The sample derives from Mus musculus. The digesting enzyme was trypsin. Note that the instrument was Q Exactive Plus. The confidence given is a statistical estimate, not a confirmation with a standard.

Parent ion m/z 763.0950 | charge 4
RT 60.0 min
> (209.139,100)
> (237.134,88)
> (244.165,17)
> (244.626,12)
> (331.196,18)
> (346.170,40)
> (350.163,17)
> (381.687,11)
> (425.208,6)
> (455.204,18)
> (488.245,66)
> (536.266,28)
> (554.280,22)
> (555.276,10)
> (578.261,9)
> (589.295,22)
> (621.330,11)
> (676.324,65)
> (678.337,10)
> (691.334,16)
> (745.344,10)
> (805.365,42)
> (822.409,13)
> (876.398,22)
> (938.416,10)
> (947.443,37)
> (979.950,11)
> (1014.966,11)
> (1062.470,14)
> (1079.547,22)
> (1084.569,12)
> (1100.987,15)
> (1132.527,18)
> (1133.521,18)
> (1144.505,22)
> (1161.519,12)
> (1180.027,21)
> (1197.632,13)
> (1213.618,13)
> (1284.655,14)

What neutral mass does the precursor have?
By the relation M = (m/z − 1.00728) × 4, M is 3048.351 Da.

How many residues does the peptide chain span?
The peptide is 29 residues long.

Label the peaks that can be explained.
209.14: a2
237.13: b2
244.63: y4 2+
346.17: b6 2+
350.16: b3-H2O
381.69: b7 2+
425.21: b8 2+
455.20: b4
488.25: y4
536.27: b5-H2O
554.28: b5
589.30: y5
676.32: y6
691.33: b6
805.37: y7
876.40: y8
938.42: y27 3+
947.44: y9
1014.97: y19 2+
1062.47: y10
1100.99: y21 2+
1144.51: y22 2+
1180.03: y23 2+

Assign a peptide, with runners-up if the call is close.
HVMSVHASGDASHTARDEVDAAESTPTDR, 0.99

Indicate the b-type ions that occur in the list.
b2, b4, b5, b6, b7 and b8.

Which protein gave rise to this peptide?
Band 4.1-like protein 3 (Epb41l3, Q9WV92), residues 701 to 729.

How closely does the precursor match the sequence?
Computed m/z 763.0971, giving -2.7 ppm error.

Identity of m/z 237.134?
The peak at m/z 237.134 is assigned to b2, which represents the first 2 residues (HV), charge 1+.